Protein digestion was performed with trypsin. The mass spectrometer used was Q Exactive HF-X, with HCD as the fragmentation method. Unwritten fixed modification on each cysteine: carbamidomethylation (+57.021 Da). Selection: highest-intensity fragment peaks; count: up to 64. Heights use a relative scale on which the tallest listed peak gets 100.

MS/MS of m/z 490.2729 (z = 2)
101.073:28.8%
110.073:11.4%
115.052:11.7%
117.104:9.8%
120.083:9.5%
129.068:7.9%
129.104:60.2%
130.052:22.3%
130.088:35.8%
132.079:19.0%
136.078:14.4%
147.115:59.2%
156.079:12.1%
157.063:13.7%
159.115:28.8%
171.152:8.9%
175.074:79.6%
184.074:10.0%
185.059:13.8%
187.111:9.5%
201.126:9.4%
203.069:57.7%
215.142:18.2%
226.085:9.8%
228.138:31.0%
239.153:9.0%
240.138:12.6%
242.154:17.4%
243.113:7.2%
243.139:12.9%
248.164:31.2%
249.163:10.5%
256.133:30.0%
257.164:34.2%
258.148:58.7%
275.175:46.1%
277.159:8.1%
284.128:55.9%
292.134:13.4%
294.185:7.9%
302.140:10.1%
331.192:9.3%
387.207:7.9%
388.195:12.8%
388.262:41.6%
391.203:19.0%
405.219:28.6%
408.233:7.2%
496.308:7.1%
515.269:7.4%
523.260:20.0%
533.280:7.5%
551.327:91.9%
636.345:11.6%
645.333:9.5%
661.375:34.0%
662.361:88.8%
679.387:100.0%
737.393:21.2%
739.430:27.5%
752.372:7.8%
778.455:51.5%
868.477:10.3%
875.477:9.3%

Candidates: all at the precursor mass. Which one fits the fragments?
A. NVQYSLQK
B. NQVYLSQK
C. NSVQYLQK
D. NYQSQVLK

The peptide is NSVQYLQK (C).

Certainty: 0.99
Identified fragments:
679.387: y_5
551.327: y_4
662.361: y_5-NH3
129.104: y_1-H2O
147.115: y_1
258.148: y_2-NH3
284.128: b_3-NH3
778.455: y_6
275.175: y_2
388.262: y_3
130.088: y_1-NH3
257.164: y_2-H2O
228.138: int(VQ)
101.073: Imm-Q
159.115: int(SV-CO)
405.219: int(QYL)
391.203: int(VQY)
242.154: int(LQ)
136.078: Imm-Y
185.059: b_2-NH3
292.134: int(QY)
249.163: int(YL-CO)
184.074: b_2-H2O
187.111: int(SV)
277.159: int(YL)
533.280: int(QYLQ)
Apparently also in the isolation window: NQTIDNFK (2+), giving b_2 243.113, y_2 294.185, y_3 408.233, y_4 523.260, y_5 636.345, y_6 737.393